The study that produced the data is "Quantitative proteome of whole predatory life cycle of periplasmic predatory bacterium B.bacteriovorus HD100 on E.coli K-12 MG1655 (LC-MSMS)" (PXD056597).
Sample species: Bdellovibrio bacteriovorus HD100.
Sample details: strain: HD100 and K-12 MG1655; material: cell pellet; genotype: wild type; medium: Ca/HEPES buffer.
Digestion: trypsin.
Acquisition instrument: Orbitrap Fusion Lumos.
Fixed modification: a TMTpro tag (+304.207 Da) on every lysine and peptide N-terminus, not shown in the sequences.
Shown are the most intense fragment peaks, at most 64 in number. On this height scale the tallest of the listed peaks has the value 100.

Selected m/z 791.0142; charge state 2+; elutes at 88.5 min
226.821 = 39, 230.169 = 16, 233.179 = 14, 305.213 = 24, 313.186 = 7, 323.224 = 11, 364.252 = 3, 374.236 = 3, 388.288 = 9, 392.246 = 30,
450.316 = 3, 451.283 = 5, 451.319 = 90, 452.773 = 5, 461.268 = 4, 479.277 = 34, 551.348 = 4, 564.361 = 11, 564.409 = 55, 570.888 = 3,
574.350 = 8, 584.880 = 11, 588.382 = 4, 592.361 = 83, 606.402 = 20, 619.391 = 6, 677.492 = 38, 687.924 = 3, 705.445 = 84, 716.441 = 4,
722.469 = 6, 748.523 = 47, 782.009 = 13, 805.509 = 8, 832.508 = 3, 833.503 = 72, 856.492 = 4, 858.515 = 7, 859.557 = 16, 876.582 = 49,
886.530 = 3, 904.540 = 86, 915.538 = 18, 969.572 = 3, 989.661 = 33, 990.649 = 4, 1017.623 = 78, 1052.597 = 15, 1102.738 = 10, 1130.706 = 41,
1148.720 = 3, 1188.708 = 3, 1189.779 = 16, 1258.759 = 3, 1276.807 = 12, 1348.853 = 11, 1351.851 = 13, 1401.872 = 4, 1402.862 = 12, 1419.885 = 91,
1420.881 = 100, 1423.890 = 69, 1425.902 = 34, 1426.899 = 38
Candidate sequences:
#1 SSLIQALLK (firm)
Formula: C60[13C]14H131N13[15N]4O19
Theoretical neutral mass: 1580.0158 Da
Error: -1.2 ppm
From protein: ABC transporter ATP-binding protein (AZI87_05235, A0A162GPL1)
Residues: 358-366
Observed mass: 1580.014 Da
Peak identities: 305.21 = whole tag, 313.19 = internal-IQA, 364.25 = a1, 392.25 = b1, 451.28 = a2, 451.32 = y1, 461.27 = b2-H2O, 479.28 = b2, 564.36 = a3, 574.35 = b3-H2O, 592.36 = b3, 677.49 = y3, 705.45 = b4, 748.52 = y4, 782.01 = precursor-H2O++, 805.51 = a5, 833.50 = b5, 859.56 = y5-NH3, 876.58 = y5, 886.53 = b6-H2O, 904.54 = b6, 989.66 = y6, 1017.62 = b7, 1130.71 = b8, 1189.78 = y8